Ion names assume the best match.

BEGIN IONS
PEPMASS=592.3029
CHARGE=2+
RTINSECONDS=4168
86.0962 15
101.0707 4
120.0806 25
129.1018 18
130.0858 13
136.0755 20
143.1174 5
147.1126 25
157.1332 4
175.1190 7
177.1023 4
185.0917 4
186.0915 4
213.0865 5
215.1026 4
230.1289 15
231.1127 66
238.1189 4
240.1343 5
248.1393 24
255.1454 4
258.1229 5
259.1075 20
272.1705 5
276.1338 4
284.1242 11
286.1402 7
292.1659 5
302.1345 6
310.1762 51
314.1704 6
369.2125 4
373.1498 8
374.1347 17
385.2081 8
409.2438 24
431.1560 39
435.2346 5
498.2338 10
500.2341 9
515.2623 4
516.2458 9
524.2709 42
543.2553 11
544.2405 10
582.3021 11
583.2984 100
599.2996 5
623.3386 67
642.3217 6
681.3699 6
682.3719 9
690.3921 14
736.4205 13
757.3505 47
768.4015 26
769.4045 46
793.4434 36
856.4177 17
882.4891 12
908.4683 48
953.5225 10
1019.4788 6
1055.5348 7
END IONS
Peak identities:
* 147.11 = y1
* 310.18 = y2
* 409.24 = y3
* 524.27 = y4
* 623.34 = y5
* 736.42 = y6
* 793.44 = y7
* 908.47 = y8
* 1055.53 = y9
* 276.13 = b2
* 129.10 = y1-H2O
* 130.09 = y1-NH3
* 292.17 = y2-H2O
* 258.12 = b2-H2O
* 259.11 = b2-NH3
* 373.15 = b3-H2O
* 374.13 = b3-NH3
* 431.16 = b4-NH3
* 543.26 = b5-H2O
* 544.24 = b5-NH3
* 642.32 = b6-H2O
* 757.35 = b7-H2O
* 856.42 = b8-H2O
* 1019.48 = b9-H2O
* 101.07 = a1
* 248.14 = a2
* 583.30 = precursor-H2O(2+)
* 215.10 = internal VD
* 286.14 = internal DGL
* 314.17 = internal VDV
* 385.21 = internal DGLV
* 86.10 = Imm-L/I
* 120.08 = Imm-F
* 136.08 = Imm-Y
Sequence: QFDGLVDVYK
Probability: 0.99
Explained intensity: 69%
Protein: ADP/ATP translocase (KIW84_044928, A0A9D5ATK2)
Observed mass: 1182.591 Da

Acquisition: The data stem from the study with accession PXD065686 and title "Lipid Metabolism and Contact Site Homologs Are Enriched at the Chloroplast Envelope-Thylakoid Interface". Biological source: Lathyrus oleraceus. The sample: material: chloroplast membrane fraction; extract: sucrose gradient membrane fraction, in-gel tryptic digest. Protein digestion was performed with trypsin. Analysis was carried out on Orbitrap Eclipse.